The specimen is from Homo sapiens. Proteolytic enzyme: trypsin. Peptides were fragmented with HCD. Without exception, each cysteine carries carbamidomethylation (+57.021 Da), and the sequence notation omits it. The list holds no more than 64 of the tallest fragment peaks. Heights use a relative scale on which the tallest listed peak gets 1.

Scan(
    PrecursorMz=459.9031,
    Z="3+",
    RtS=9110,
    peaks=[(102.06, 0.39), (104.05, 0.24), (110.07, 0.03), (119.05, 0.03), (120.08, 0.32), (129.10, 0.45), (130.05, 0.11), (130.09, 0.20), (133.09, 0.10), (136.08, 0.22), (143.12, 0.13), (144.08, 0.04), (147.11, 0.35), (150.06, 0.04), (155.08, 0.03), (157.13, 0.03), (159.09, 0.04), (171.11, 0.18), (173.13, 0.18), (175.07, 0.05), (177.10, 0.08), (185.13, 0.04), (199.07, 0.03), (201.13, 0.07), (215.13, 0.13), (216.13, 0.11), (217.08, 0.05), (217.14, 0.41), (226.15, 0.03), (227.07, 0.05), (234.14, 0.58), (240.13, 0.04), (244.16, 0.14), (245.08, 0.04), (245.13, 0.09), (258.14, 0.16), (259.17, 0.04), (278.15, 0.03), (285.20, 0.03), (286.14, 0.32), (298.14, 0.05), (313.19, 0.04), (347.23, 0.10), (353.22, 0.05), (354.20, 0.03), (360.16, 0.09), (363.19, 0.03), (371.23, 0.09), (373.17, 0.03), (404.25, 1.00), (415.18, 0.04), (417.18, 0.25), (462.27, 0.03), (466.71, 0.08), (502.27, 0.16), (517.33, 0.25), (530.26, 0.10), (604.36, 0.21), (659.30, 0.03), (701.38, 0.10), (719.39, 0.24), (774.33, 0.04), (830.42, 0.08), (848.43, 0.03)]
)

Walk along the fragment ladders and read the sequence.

The precursor sits at m/z 459.9031 with charge 3+, so the neutral mass is 1376.687 Da.

y series from the C-terminal end, starting value H2O + H+ (19.018):
y1 147.11: +128.09 = K
y2 234.14: +87.03 = S
y3 347.23: +113.09 = L/I
y4 404.25: +57.02 = G
y5 517.33: +113.08 = L/I
y6 604.36: +87.03 = S
y7 719.39: +115.03 = D
y8 848.43: +129.04 = E
Difference between MH+ and the last y ion: 529.26 = a gap (residues unknown)

In the b series, reading runs from the N-terminus and begins at a proton (1.007):
b2 245.13: +244.12 = maybe F + P, or L/I + M; order not shown
b3 360.16: +115.03 = maybe D
b4 417.18: +57.02 = G
b5 530.26: +113.08 = L/I
b6 659.30: +129.04 = E
b7 774.33: +115.03 = D

These steps get as far as <244.12><115.03>GLEDSLGLSK, leaving the gaps open. Each L may be isoleucine.

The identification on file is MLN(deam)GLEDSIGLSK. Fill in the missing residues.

244.12 = ML (calculated 244.125)
115.03 = N(deam) (calculated 115.027)
Calculated mass 1376.686 Da; observed 1376.687 Da.

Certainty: 0.99
Annotated peaks: {"102.06": "imm(E)", "104.05": "imm(M)", "129.10": "y1-H2O", "130.09": "y1-NH3", "143.12": "int(GL-CO)", "147.11": "y1", "171.11": "int(GL)", "173.13": "int(SI-CO)", "201.13": "int(SI)", "216.13": "y2-H2O", "217.08": "int(ED-CO)", "217.14": "a2", "227.07": "int(ED-H2O)", "234.14": "y2", "240.13": "int(SIG-H2O)", "245.08": "int(ED)", "245.13": "b2", "258.14": "int(SIG)", "259.17": "y5^2", "286.14": "int(LN(deam)G)", "347.23": "y3", "360.16": "b3", "371.23": "int(SIGL)", "373.17": "int(DSIG)", "404.25": "y4", "415.18": "int(N(deam)GLE)", "417.18": "b4", "502.27": "a5", "517.33": "y5", "530.26": "b5", "604.36": "y6", "659.30": "b6", "701.38": "y7-H2O", "719.39": "y7", "774.33": "b7", "830.42": "y8-H2O", "848.43": "y8"}